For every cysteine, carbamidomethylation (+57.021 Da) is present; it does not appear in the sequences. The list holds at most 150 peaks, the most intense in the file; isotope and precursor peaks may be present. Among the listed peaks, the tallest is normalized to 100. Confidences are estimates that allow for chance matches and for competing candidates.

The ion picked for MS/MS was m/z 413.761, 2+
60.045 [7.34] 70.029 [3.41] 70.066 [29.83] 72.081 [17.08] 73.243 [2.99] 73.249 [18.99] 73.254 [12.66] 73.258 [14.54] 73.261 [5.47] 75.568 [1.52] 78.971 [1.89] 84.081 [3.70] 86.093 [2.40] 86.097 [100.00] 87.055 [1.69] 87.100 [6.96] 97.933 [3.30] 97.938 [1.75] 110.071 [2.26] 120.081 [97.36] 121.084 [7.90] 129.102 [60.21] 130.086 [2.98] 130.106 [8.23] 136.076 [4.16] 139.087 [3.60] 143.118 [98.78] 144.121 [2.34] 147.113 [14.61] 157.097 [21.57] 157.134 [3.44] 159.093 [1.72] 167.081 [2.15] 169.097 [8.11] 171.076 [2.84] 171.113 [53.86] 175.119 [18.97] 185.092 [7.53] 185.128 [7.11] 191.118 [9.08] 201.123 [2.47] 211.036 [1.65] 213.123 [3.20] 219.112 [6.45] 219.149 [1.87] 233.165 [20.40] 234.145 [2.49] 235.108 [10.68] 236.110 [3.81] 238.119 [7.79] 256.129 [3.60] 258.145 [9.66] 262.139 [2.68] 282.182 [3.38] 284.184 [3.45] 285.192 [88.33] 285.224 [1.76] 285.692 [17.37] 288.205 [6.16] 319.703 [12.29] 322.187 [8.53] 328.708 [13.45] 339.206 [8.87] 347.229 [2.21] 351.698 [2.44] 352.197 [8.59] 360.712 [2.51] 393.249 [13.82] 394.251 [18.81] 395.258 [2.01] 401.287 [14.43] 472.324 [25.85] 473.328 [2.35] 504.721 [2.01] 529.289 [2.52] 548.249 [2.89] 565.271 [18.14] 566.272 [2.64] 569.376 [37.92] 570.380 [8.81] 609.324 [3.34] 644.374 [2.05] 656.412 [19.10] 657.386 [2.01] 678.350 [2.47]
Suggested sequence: GLSPAILR
How sure: 99%
Elemental formula: C37H67N11O10
Calculated mass: 825.5072 Da
Explained intensity: 58%
Cleavages seen: 6 of 7
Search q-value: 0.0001
From protein: Heparanase (NEMVEDRAFT_v1g132247, A7SUG9)
Measured neutral mass: 825.507 Da
Fragment ions: 60.045 [immonium S]; 70.066 [immonium P]; 86.097 [immonium L/I]; 87.100 [immonium L/I+i]; 143.118 [a2]; 144.121 [a2+i]; 157.097 [internal SP-CO]; 157.134 [internal AI-CO]; 167.081 [internal SP-H2O]; 169.097 [internal PA]; 171.113 [b2]; 175.119 [y1]; 185.092 [internal SP]; 185.128 [internal AI]; 201.123 [internal LS]; 238.119 [internal SPA-H2O]; 256.129 [internal SPA]; 258.145 [b3]; 282.182 [internal PAI]; 285.192 [y5²⁺]; 285.692 [y5²⁺+i]; 288.205 [y2]; 319.703 [y6-H2O²⁺]; 328.708 [y6²⁺]; 401.287 [y3]; 472.324 [y4]; 473.328 [y4+i]; 569.376 [y5]; 570.380 [y5+i]; 656.412 [y6]

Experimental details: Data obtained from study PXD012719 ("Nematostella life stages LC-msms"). The sample material stems from Nematostella vectensis. Protein cleavage by trypsin. Tandem mass spectra were obtained on Q Exactive by means of HCD fragmentation.